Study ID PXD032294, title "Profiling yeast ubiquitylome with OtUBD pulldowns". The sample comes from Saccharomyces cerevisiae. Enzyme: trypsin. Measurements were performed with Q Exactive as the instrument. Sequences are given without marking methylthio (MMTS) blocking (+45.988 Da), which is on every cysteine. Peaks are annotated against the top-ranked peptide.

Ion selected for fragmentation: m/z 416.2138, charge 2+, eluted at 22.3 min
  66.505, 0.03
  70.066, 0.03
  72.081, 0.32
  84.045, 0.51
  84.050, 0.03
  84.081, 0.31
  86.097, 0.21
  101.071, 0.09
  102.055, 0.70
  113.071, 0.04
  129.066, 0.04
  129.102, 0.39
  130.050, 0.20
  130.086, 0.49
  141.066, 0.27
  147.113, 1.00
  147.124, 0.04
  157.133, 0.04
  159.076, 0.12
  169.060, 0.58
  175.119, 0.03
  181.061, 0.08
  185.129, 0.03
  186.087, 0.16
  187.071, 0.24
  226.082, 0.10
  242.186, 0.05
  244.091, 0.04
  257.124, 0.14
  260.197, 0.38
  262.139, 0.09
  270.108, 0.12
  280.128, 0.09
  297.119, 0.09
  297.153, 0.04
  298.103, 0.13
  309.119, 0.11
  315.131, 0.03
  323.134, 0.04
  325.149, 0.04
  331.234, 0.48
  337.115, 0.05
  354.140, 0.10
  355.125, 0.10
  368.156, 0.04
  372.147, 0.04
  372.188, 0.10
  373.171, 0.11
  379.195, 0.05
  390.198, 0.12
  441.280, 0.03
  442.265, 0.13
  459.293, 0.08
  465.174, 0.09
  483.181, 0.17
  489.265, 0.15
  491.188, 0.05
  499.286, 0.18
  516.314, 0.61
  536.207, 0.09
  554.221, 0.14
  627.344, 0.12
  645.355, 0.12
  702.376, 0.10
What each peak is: 147.113 is y1, 260.197 is y2, 331.234 is y3, 459.293 is y4, 516.314 is y5, 645.355 is y6, 702.376 is y7, 187.071 is b2, 129.102 is y1-H2O, 130.086 is y1-NH3, 242.186 is y2-H2O, 441.280 is y4-H2O, 442.265 is y4-NH3, 499.286 is y5-NH3, 627.344 is y6-H2O, 169.060 is b2-H2O, 298.103 is b3-H2O, 355.125 is b4-H2O, 483.181 is b5-H2O, 554.221 is b6-H2O, 102.055 is a1, 159.076 is a2, 157.133 is int. AL-CO, 185.129 is int. AL, 186.087 is int. GQ, 226.082 is int. GEG-H2O, 244.091 is int. GEG, 257.124 is int. GQA, 297.119 is int. EGQ-H2O, 315.131 is int. EGQ, 84.045 is Imm-E-H2O, 84.081 is Imm-K-NH3, 86.097 is Imm-L/I, 101.071 is Imm-Q
Match: EGEGQALK
ID confidence: 99%
Modifications: none | Error: -0.4 ppm | Intensity explained: 75% | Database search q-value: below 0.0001